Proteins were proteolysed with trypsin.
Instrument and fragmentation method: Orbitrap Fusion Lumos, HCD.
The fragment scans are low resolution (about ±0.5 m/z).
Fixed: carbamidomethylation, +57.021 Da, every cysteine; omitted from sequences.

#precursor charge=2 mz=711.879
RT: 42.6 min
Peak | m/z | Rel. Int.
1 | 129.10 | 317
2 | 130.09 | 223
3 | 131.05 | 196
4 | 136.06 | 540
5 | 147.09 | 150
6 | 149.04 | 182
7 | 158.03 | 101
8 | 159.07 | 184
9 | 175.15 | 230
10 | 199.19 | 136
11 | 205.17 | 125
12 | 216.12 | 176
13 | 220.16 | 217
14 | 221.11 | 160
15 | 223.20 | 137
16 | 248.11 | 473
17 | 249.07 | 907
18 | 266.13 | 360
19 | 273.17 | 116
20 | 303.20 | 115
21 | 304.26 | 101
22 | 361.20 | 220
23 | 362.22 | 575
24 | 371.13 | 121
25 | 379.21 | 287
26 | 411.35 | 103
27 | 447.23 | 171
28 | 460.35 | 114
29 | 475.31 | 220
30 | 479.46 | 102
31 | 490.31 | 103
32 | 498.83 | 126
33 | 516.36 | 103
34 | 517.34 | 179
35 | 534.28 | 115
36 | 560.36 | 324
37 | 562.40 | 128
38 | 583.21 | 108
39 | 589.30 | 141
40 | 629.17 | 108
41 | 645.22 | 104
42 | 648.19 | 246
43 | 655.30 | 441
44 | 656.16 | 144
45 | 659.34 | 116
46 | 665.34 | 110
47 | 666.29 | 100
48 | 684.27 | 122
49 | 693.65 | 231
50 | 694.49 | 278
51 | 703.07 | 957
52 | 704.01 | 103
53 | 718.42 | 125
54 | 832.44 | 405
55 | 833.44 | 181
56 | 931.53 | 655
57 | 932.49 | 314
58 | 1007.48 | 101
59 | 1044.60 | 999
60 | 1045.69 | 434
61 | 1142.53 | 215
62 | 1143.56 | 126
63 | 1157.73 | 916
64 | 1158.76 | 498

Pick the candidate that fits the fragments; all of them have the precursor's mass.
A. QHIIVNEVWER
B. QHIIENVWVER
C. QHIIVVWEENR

QHIIVNEVWER, option A.

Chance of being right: 0.99
Explained peaks: Imm-W (159.07), y1 (175.15), b2-H2O (248.11), b2-NH3 (249.07), b2 (266.13), b3-H2O (361.20), b3-NH3 (362.22), b3 (379.21), b4-NH3 (475.31), y3 (490.31), b9++ (560.36), y4 (589.30), precursor-H2O++ (703.07), y5 (718.42), y6 (832.44), y6 M+1 (833.44), y7 (931.53), y7 M+1 (932.49), y8 (1044.60), y8 M+1 (1045.69), y9 (1157.73), y9 M+1 (1158.76)